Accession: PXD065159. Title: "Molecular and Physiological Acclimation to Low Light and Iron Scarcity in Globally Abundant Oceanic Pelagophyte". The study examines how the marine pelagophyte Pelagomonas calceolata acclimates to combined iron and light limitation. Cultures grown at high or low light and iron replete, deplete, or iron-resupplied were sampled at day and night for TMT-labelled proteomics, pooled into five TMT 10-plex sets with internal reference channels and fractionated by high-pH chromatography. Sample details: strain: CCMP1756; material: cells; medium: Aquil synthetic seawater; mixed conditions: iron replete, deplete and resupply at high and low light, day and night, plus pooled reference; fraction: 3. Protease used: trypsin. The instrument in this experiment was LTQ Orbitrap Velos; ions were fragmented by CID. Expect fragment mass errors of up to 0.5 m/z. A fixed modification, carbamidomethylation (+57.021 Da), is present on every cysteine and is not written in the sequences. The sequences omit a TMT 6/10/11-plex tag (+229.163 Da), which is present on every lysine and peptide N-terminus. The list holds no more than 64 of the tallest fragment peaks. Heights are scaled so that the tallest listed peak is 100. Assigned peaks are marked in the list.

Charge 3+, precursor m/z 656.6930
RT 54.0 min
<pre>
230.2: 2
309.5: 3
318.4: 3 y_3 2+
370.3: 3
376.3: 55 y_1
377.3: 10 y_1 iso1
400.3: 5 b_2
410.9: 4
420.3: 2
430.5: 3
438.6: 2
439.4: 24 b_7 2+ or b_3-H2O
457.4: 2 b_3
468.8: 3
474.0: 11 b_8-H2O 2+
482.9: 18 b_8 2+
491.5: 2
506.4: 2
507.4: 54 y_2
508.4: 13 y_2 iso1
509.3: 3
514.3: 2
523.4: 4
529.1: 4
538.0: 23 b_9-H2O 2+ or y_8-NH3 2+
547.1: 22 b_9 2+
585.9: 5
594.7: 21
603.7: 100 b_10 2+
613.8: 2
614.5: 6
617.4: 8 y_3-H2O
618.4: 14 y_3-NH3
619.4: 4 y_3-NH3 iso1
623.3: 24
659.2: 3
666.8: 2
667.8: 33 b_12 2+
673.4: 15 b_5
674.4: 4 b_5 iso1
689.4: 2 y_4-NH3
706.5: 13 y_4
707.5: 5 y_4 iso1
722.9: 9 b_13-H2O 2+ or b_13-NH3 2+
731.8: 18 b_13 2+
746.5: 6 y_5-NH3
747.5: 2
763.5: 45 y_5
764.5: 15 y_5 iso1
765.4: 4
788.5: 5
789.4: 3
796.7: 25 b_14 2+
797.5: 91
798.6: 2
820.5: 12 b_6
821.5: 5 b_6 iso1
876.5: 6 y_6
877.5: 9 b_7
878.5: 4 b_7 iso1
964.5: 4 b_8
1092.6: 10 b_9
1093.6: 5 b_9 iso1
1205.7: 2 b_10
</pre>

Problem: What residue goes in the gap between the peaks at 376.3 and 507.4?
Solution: Subtraction gives 131.1, which matches the residue mass of methionine (M) (131.0).

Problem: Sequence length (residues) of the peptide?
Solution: Length: 15 residues.

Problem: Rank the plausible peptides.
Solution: AVGSEFGSQLGAQMK, 99%